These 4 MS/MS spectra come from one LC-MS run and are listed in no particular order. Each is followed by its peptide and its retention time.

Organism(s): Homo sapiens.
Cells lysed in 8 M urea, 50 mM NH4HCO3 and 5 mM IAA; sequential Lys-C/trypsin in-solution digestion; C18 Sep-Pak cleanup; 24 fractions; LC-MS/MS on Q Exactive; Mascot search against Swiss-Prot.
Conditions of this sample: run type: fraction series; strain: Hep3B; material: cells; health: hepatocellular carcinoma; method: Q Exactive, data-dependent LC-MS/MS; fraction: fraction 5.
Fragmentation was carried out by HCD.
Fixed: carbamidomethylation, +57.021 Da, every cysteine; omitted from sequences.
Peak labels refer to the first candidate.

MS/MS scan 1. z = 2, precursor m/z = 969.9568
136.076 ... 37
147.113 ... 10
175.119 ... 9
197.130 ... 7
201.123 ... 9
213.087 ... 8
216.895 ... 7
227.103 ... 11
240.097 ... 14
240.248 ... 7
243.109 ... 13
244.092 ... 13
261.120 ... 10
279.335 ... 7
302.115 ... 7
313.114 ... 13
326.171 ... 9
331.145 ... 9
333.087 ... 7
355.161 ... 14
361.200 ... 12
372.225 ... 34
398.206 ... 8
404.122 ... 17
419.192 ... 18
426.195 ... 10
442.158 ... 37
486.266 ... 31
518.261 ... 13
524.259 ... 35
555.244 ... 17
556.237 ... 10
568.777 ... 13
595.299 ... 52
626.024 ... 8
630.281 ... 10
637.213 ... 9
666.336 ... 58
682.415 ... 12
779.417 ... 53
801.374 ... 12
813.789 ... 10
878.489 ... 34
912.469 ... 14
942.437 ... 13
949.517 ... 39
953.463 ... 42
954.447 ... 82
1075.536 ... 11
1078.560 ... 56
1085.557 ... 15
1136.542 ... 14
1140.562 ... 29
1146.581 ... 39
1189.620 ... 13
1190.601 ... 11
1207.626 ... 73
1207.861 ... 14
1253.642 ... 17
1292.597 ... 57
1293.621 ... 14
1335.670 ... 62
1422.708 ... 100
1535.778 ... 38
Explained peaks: 175.12 [y1], 361.20 [y2], 524.26 [y3], 595.30 [y4], 666.34 [y5], 779.42 [y6], 878.49 [y7], 949.52 [y8], 1078.56 [y9], 1207.63 [y10], 1335.67 [y11], 1422.71 [y12], 1535.78 [y13], 244.09 [b3], 404.12 [b4], 1189.62 [y10-H2O], 1190.60 [y10-NH3], 201.12 [internal LS], 331.15 [internal GCL], 333.09 [internal DGC], 136.08 [Imm-Y]
Peptide candidates:
  ADGCLSQEEAVLAAYWR 99%
RT (min): 47.0

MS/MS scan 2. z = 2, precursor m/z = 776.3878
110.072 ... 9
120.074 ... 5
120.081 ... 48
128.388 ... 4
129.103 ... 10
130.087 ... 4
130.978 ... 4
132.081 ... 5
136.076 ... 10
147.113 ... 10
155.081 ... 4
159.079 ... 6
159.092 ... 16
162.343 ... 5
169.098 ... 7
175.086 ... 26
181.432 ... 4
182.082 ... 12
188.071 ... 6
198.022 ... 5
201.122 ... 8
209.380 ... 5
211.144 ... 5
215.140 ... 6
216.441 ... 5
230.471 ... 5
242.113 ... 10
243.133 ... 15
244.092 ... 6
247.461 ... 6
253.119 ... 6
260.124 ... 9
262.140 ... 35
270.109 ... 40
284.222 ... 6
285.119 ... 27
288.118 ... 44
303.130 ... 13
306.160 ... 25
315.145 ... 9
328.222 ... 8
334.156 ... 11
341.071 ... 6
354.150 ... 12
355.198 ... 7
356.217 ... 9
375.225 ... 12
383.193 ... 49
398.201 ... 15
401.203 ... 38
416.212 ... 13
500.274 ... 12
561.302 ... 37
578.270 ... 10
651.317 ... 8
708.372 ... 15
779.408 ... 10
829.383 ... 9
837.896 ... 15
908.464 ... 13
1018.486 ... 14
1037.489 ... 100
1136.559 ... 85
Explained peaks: 147.11 [y1], 262.14 [y2], 375.23 [y3], 561.30 [y4], 708.37 [y5], 779.41 [y6], 1037.49 [y8], 1136.56 [y9], 303.13 [b3], 416.21 [b4], 129.10 [y1-H2O], 130.09 [y1-NH3], 285.12 [b3-H2O], 398.20 [b4-H2O], 215.14 [internal TL], 306.16 [internal FW-CO], 334.16 [internal FW], 120.08 [Imm-F], 159.09 [Imm-W]
Peptide candidates:
  [Carbamyl]-TGTLVEEAFWIDK 99%
RT (min): 53.4

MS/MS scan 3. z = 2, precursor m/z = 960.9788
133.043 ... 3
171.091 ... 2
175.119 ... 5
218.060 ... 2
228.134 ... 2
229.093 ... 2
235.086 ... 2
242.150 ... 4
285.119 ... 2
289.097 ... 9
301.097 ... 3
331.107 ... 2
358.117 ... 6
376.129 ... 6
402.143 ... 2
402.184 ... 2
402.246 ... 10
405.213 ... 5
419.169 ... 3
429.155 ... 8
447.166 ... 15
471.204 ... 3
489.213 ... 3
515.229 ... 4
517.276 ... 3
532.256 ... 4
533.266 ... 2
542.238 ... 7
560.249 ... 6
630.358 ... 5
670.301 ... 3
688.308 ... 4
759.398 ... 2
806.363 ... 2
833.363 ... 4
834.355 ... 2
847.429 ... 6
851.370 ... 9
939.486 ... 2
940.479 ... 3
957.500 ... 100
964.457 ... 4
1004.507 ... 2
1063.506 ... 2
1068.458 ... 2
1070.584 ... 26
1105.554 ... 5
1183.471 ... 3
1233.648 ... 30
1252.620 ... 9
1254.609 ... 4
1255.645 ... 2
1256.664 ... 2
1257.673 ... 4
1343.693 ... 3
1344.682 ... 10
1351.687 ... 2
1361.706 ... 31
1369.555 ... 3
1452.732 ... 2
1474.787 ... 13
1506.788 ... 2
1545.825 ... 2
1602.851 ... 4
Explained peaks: 175.12 [y1], 402.25 [y3], 517.28 [y4], 630.36 [y5], 759.40 [y6], 957.50 [y8], 1070.58 [y9], 1233.65 [y10], 1361.71 [y11], 1474.79 [y12], 1545.83 [y13], 1602.85 [y14], 376.13 [b4], 447.17 [b5], 560.25 [b6], 688.31 [b7], 851.37 [b8], 964.46 [b9], 939.49 [y8-H2O], 940.48 [y8-NH3], 1343.69 [y11-H2O], 1344.68 [y11-NH3], 301.10 [b3-H2O], 358.12 [b4-H2O], 429.16 [b5-H2O], 542.24 [b6-H2O], 670.30 [b7-H2O], 833.36 [b8-H2O], 419.17 [a5], 532.26 [a6], 218.06 [internal CG], 228.13 [internal QV], 242.15 [internal IQ], 289.10 [internal CGA], 402.18 [internal CGAI], 405.21 [internal IQY], 133.04 [Imm-C(cam)]
Peptide candidates:
  ASCGAIQYIPTELDQVR 99%
RT (min): 37.1

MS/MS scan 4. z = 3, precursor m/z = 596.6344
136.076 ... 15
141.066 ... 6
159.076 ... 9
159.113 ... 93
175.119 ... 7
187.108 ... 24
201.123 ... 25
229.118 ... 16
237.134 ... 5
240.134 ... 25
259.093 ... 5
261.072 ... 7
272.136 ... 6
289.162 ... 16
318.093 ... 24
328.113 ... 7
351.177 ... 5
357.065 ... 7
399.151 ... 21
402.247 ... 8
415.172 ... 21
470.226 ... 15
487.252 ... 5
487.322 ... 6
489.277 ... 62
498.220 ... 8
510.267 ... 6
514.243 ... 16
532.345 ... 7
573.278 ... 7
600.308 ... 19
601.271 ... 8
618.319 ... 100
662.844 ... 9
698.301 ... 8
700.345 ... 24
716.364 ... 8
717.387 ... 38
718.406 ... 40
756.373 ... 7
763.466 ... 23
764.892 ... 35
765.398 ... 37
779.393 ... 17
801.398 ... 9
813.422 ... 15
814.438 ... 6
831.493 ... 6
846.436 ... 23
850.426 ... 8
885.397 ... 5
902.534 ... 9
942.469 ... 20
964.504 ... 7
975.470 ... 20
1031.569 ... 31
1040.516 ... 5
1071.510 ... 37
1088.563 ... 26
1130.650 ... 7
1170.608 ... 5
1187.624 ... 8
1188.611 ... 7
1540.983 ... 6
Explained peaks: 175.12 [y1], 289.16 [y2], 402.25 [y3], 489.28 [y4], 618.32 [y5], 717.39 [y6], 846.44 [y7], 975.47 [y8], 1088.56 [y9], 1187.62 [y10], 662.84 [y11^2], 801.40 [y13^2], 187.11 [b2], 601.27 [b5], 700.35 [b6], 813.42 [b7], 942.47 [b8], 1071.51 [b9], 272.14 [y2-NH3], 600.31 [y5-H2O], 1170.61 [y10-NH3], 159.11 [a2], 573.28 [a5], 201.12 [internal SL], 229.12 [internal EV], 237.13 [internal HV], 259.09 [internal EE], 351.18 [internal NHV], 415.17 [internal YNH], 514.24 [internal VYNH], 136.08 [Imm-Y]
Peptide candidates:
  SVYNHVLEEVESLNR 99%
RT (min): 41.1